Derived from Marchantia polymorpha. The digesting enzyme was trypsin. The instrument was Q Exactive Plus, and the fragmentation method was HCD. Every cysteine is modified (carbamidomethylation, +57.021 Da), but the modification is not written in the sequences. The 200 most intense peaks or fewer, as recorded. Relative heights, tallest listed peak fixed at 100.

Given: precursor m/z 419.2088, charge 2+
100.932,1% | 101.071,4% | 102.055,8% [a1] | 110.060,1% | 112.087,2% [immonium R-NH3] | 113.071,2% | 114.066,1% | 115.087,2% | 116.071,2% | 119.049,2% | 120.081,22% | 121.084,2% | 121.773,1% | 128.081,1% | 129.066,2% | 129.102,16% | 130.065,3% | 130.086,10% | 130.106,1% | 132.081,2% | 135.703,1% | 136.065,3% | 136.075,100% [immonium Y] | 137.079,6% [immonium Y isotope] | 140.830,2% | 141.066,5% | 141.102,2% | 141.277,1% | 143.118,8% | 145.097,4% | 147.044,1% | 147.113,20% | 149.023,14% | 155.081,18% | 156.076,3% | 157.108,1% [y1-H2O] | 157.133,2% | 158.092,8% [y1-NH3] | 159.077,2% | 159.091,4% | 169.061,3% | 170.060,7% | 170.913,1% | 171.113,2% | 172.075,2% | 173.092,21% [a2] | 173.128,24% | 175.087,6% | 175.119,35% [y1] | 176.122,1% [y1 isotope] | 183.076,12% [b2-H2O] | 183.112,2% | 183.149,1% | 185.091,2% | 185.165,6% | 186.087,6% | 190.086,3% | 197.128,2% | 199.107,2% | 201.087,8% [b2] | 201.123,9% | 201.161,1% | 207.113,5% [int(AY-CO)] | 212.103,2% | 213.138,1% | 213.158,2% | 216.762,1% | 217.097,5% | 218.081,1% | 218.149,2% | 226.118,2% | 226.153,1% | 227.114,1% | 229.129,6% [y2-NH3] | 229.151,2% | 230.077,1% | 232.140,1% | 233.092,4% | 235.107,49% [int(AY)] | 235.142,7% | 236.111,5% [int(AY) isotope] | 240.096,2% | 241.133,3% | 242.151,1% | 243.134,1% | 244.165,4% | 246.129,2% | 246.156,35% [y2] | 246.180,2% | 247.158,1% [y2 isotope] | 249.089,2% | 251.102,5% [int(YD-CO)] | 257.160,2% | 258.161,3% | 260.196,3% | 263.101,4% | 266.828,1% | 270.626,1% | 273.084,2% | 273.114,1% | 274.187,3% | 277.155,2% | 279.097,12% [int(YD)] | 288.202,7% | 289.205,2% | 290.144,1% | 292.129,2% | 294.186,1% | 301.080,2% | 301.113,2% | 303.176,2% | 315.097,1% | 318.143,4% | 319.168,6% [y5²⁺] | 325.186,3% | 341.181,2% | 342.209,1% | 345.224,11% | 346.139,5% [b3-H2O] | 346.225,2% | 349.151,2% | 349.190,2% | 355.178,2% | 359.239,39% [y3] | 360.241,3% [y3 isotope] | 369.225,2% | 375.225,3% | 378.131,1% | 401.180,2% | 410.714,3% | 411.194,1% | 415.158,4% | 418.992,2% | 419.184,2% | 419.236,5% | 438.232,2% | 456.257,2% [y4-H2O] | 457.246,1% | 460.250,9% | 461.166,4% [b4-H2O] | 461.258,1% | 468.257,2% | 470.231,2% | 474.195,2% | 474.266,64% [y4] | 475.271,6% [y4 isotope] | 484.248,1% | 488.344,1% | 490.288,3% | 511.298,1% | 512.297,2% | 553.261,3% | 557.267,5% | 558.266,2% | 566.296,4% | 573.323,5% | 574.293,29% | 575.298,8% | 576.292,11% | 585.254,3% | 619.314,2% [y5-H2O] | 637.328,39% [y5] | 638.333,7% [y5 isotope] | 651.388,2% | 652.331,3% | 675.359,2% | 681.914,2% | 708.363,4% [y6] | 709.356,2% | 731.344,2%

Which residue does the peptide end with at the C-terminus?
R = arginine.

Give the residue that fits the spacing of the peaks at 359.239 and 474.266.
Gap of 115.027 observed, consistent with residue mass 115.027 for aspartate (D).

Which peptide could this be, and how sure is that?
EAYDIAR
ID confidence: 99%
Other candidates: none in contention

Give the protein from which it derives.
UspA domain-containing protein (Mp_5g17000, A0AAF6BJ75), residues 100 to 106 (other genes whose proteins hold it: 1).